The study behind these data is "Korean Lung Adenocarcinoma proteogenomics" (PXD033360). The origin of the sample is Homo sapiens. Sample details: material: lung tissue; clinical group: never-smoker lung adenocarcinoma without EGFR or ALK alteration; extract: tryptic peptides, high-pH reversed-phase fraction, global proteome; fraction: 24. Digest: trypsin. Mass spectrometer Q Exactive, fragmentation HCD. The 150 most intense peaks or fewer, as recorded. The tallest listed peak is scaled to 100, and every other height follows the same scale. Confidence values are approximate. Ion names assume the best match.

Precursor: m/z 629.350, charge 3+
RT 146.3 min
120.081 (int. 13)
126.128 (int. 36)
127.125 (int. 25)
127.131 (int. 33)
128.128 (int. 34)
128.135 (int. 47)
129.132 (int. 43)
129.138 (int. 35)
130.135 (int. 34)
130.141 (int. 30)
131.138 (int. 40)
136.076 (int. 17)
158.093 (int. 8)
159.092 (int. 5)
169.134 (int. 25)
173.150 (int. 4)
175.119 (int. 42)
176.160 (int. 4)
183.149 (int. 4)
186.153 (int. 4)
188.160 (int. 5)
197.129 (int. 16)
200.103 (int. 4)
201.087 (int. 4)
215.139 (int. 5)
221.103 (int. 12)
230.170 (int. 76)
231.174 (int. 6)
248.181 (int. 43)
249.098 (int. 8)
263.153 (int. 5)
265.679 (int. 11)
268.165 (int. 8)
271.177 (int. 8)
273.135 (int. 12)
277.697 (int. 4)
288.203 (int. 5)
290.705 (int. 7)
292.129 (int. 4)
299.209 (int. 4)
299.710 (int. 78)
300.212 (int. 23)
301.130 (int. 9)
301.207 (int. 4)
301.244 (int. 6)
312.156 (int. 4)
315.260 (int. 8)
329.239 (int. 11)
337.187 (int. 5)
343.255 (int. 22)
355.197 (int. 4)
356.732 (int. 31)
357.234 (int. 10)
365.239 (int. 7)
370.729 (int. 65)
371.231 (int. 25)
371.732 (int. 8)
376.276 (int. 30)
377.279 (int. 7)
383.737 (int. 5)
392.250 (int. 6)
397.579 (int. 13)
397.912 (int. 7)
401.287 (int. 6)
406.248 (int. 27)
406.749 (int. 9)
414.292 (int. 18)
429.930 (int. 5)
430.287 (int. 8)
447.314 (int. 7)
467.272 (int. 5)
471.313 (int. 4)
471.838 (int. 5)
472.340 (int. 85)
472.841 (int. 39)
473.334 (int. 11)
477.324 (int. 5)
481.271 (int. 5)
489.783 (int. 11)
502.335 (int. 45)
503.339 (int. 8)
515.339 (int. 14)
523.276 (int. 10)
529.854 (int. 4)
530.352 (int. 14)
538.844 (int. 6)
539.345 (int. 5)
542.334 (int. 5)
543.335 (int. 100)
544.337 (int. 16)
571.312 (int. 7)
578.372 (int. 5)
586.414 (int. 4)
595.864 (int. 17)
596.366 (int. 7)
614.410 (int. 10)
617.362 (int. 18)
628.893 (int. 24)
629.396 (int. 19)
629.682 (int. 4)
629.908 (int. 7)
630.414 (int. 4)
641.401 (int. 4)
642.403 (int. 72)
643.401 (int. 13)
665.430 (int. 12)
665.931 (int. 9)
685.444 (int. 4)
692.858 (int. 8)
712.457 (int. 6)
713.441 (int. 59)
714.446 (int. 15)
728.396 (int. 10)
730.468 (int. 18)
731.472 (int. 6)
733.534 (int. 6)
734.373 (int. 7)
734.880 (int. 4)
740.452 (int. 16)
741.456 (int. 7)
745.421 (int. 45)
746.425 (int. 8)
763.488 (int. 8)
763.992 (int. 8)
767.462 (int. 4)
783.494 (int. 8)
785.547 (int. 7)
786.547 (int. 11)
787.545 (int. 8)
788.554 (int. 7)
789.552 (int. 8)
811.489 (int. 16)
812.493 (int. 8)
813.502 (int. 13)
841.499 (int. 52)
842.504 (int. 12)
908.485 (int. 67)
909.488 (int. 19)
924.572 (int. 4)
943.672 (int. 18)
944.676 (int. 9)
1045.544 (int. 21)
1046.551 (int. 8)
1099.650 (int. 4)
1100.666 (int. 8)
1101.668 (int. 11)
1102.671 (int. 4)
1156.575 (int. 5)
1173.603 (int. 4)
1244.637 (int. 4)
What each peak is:
126.13 tag reporter
127.13 tag reporter
127.13 tag reporter
128.13 tag reporter
128.14 tag reporter
129.13 tag reporter
129.14 tag reporter
130.14 tag reporter
130.14 tag reporter
131.14 tag reporter
136.08 immonium Y
158.09 y1-NH3
175.12 y1
197.13 internal TL-H2O
200.10 internal AQ
201.09 internal AE
215.14 internal TL
230.17 tag ion
231.17 tag ion iso1
271.18 y2-NH3
273.14 internal HY-CO
288.20 y2
292.13 internal YQ
301.13 internal HY
315.26 a1
343.26 b1
401.29 y3
414.29 b2
481.27 b7-NH3^2
489.78 b7^2
502.34 y4
503.34 y4 iso1
515.34 a3
523.28 y8^2
543.34 b3
544.34 b3 iso1
571.31 b8^2
614.41 a4
617.36 y5
642.40 b4
643.40 b4 iso1
685.44 a5
692.86 b10^2
713.44 b5
714.45 b5 iso1
728.40 y6-NH3
734.37 b11-H2O^2
734.88 b11-H2O^2 iso1
745.42 y6
746.43 y6 iso1
813.50 a6
841.50 b6
842.50 b6 iso1
908.49 y7
909.49 y7 iso1
1045.54 y8
1046.55 y8 iso1
1156.58 y9-NH3
1173.60 y9
1244.64 y10
Candidate peptides:
  [TMT6plex]-LAEVAQHYQDTLIR, 99%
Modified residues: a TMT 6/10/11-plex tag on the N-terminus; Elemental formula: C81[13C]4H137N22[15N]O25; Calculated monoisotopic mass: 1885.0261 Da; Bonds covered: 13 of 13; From protein: Ras GTPase-activating-like protein IQGAP1 (IQGAP1, P46940); Species: Homo sapiens; Residues the ladder does not order: none